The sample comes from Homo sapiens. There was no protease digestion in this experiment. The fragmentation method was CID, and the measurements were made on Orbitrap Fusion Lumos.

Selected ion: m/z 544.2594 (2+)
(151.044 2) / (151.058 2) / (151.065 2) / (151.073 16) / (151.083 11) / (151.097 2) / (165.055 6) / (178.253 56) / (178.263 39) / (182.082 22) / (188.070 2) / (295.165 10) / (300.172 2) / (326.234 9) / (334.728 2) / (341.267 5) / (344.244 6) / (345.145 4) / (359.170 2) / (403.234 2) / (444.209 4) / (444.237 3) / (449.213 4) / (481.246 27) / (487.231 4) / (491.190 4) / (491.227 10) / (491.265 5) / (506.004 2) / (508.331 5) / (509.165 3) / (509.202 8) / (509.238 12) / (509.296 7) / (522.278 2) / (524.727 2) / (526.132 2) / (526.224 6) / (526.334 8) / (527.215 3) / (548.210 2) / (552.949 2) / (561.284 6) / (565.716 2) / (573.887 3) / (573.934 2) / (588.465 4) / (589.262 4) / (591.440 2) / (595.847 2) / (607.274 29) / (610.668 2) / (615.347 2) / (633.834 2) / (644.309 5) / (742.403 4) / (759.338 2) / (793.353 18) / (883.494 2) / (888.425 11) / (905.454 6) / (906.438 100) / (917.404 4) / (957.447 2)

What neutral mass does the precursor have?
Using (m/z − 1.00728) × 2, the mass is 1086.504 Da.

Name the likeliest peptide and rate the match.
AVGTDYWLY, probability 99%

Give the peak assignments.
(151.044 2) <unknown> / (151.058 2) <unknown> / (151.065 2) <unknown> / (151.073 16) <unknown> / (151.083 11) <unknown> / (151.097 2) <unknown> / (165.055 6) <unknown> / (178.253 56) <unknown> / (178.263 39) <unknown> / (182.082 22) <y1> / (188.070 2) <unknown> / (295.165 10) <y2> / (300.172 2) <internal WL> / (326.234 9) <unknown> / (334.728 2) <unknown> / (341.267 5) <unknown> / (344.244 6) <unknown> / (345.145 4) <unknown> / (359.170 2) <unknown> / (403.234 2) <unknown> / (444.209 4) <b5> / (444.237 3) <unknown> / (449.213 4) <unknown> / (481.246 27) <y3> / (487.231 4) <unknown> / (491.190 4) <unknown> / (491.227 10) <unknown> / (491.265 5) <unknown> / (506.004 2) <unknown> / (508.331 5) <unknown> / (509.165 3) <unknown> / (509.202 8) <unknown> / (509.238 12) <unknown> / (509.296 7) <unknown> / (522.278 2) <unknown> / (524.727 2) <unknown> / (526.132 2) <unknown> / (526.224 6) <unknown> / (526.334 8) <unknown> / (527.215 3) <unknown> / (548.210 2) <unknown> / (552.949 2) <unknown> / (561.284 6) <unknown> / (565.716 2) <unknown> / (573.887 3) <unknown> / (573.934 2) <unknown> / (588.465 4) <unknown> / (589.262 4) <b6-H2O> / (591.440 2) <unknown> / (595.847 2) <unknown> / (607.274 29) <b6> / (610.668 2) <unknown> / (615.347 2) <unknown> / (633.834 2) <unknown> / (644.309 5) <y4> / (742.403 4) <unknown> / (759.338 2) <y5> / (793.353 18) <b7> / (883.494 2) <unknown> / (888.425 11) <b8-H2O> / (905.454 6) <unknown> / (906.438 100) <b8> / (917.404 4) <y7> / (957.447 2) <unknown>